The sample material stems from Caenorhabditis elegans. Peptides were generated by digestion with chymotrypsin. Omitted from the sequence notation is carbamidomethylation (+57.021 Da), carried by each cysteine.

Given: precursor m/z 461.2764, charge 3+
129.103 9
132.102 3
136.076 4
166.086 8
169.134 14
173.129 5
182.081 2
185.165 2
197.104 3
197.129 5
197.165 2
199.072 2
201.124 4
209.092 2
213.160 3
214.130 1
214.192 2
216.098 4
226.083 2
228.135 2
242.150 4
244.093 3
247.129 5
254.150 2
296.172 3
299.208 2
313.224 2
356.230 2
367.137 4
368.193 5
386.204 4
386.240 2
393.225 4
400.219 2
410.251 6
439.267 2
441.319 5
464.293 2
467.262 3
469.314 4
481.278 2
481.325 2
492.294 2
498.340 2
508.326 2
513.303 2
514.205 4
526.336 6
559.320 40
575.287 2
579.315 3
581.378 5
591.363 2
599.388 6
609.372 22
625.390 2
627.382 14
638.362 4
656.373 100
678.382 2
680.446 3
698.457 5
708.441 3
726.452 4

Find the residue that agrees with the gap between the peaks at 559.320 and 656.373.
The residue mass of proline (P) is 97.053, which matches the gap of 97.053.

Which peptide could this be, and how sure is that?
#1 KIGGIGTVPVGRVE (confidence 99%)

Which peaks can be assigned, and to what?
247.13 y2, 559.32 y5, 656.37 y6, 299.21 b3, 356.23 b4, 469.31 b5, 526.34 b6, 627.38 b7, 726.45 b8, 386.20 y3-NH3, 638.36 y6-H2O, 508.33 b6-H2O, 609.37 b7-H2O, 708.44 b8-H2O, 214.19 a2, 441.32 a5, 498.34 a6, 599.39 a7, 698.46 a8, 169.13 internal VP-CO, 173.13 internal TV-CO, 197.13 internal VP, 201.12 internal TV, 214.13 internal GR, 228.14 internal IGG, 254.15 internal PVG, 410.25 internal PVGR

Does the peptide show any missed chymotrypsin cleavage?
It has none.